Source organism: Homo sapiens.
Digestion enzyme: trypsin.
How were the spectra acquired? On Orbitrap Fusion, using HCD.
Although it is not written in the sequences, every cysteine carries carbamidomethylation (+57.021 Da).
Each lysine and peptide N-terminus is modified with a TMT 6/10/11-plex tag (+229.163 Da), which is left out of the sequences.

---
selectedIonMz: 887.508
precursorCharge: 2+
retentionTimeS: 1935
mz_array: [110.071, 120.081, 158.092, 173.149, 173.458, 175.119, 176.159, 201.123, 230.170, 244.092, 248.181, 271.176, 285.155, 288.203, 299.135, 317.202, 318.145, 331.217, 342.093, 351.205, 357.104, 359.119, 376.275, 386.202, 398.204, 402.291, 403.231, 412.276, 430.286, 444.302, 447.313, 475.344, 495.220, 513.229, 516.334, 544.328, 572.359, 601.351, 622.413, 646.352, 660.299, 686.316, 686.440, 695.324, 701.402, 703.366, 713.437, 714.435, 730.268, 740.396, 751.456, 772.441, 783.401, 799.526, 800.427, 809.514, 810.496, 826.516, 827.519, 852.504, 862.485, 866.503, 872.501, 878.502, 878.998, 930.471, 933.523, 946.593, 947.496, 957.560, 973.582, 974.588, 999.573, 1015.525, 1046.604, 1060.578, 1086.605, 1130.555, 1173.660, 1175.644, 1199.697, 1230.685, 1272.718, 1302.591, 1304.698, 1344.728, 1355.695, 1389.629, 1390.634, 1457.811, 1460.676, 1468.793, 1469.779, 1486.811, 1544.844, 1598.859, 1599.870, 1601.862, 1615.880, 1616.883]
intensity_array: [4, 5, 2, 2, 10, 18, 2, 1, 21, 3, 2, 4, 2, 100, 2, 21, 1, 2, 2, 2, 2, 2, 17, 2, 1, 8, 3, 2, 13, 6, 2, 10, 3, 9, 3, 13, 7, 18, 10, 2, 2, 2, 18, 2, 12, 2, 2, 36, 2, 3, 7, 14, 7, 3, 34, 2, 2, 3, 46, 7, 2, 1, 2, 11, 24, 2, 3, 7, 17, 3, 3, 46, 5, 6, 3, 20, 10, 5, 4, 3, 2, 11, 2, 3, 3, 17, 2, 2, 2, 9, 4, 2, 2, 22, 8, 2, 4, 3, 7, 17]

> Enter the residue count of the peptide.
Length: 15 residues.

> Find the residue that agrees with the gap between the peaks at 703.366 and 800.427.
Observed difference: 97.061. Matching residue: proline (P). Residue mass: 97.053.

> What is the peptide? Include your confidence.
SINGILFPGGSVDLR [99%]

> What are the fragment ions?
120.081 is F immonium | 158.092 is y1-NH3 | 175.119 is y1 | 230.170 is cleaved tag | 271.176 is y2-NH3 | 285.155 is internal ING | 288.203 is y2 | 299.135 is internal PGGS | 317.202 is b1 | 386.202 is y3-NH3 | 398.204 is internal PGGSV | 402.291 is a2 | 403.231 is y3 | 412.276 is b2-H2O | 430.286 is b2 | 513.229 is internal PGGSVD | 516.334 is a3 | 544.328 is b3 | 601.351 is b4 | 646.352 is y6 | 686.440 is a5 | 703.366 is y7 | 714.435 is b5 | 783.401 is y8-NH3 | 799.526 is a6 | 800.427 is y8 | 809.514 is b6-H2O | 810.496 is b6-NH3 | 827.519 is b6 | 878.502 is p-H2O^2 | 878.998 is p-NH3^2 | 930.471 is y9-NH3 | 946.593 is a7 | 947.496 is y9 | 957.560 is b7-NH3 | 974.588 is b7 | 1060.578 is y10 | 1173.660 is y11 | 1230.685 is y12 | 1272.718 is b11 | 1344.728 is y13 | 1457.811 is y14 | 1468.793 is b13-H2O | 1469.779 is b13-NH3 | 1486.811 is b13
Another precursor seems to contribute: TIQEADQDGDSAISFTEFVK (3+), giving 376.275 is y1 | 444.302 is b2 | 475.344 is y2 | 572.359 is b3 | 622.413 is y3 | 701.402 is b4 | 751.456 is y4 | 772.441 is b5 | 852.504 is y5 | 999.573 is y6 | 1015.525 is b7 | 1086.605 is y7 | 1130.555 is b8 | 1389.629 is b11 | 1460.676 is b12